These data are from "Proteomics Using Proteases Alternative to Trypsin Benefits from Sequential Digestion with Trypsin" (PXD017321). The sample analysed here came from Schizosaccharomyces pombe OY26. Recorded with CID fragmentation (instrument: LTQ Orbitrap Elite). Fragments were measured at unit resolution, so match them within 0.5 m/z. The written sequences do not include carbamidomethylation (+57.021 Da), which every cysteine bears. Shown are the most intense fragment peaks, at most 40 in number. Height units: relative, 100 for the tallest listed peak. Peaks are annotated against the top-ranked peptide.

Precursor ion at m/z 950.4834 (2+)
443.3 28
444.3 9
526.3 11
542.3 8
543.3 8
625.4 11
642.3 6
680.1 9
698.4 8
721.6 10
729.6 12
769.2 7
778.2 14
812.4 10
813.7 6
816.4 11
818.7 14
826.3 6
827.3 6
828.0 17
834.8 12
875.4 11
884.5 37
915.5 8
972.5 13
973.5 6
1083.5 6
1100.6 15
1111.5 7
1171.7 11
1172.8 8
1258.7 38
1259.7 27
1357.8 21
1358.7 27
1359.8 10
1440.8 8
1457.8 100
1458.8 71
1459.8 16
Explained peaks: y4 at 443.3 | b4 at 444.3 | b5-NH3 at 526.3 | y5 at 542.3 | b5 at 543.3 | b6-NH3 at 625.4 | b6 at 642.3 | y6 at 698.4 | b7 or b13²⁺ at 729.6 | b14-H2O²⁺ at 769.2 | b14²⁺ at 778.2 | y8 at 972.5 | y8 13C at 973.5 | y9-NH3 at 1083.5 | y9 at 1100.6 | y10 at 1171.7 | y10 13C at 1172.8 | y11 at 1258.7 | y11 13C at 1259.7 | y12 at 1357.8 | b12 at 1358.7 | b12 13C at 1359.8 | b13-NH3 at 1440.8 | b13 at 1457.8 | b13 13C at 1458.8
Best hit: LTDNVVSAQCNRVPVID (prob. 99%)
Mods: only the fixed ones | Theoretical neutral mass: 1898.9520 Da | Mass error: +0.1 ppm | Explained intensity: 73% | Bond coverage: 10 of 16 | From protein: Aspartate-semialdehyde dehydrogenase (hom2, P78780) | Termini: one end was not made by the enzyme | Order not fixed by the main ion series: L1-N4, C10-N11, V15-D17